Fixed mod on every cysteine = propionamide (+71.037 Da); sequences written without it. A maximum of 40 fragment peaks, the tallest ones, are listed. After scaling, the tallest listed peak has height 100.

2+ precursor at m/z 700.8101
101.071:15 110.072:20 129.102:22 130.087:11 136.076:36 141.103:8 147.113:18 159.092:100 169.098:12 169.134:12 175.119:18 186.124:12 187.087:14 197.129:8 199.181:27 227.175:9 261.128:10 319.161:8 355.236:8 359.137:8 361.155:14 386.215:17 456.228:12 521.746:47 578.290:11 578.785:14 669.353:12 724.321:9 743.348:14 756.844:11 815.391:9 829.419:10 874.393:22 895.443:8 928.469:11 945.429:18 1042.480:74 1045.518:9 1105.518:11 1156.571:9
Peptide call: DGWPAMCIHGDK
Certainty: 99%
Molecular formula: C60H89N17O18S2 | Calculated monoisotopic mass: 1399.6013 Da | Precursor error: +3.1 ppm | Intensity explained: 53% | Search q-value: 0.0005 | From protein: Probable ATP-dependent RNA helicase DDX17 (DDX17, Q92841) | Species: Homo sapiens | Measured neutral mass: 1399.606 Da | Residues the ladder does not order: D1-W3, C7-H9, G10-D11
Peaks accounted for: 159.092: immonium W; 1042.480: y9; 521.746: y9++; 874.393: y7; 129.102: y1-H2O; 110.072: immonium H; 147.113: y1; 945.429: y8; 743.348: y6; 169.098: internal PA; 130.087: y1-NH3; 359.137: b3; 141.103: internal PA-CO; 319.161: y3

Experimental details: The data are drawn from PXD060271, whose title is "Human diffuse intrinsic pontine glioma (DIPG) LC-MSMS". The sample originates from Homo sapiens. The digesting enzyme was trypsin. MS instrument: Q Exactive HF | fragmentation: HCD.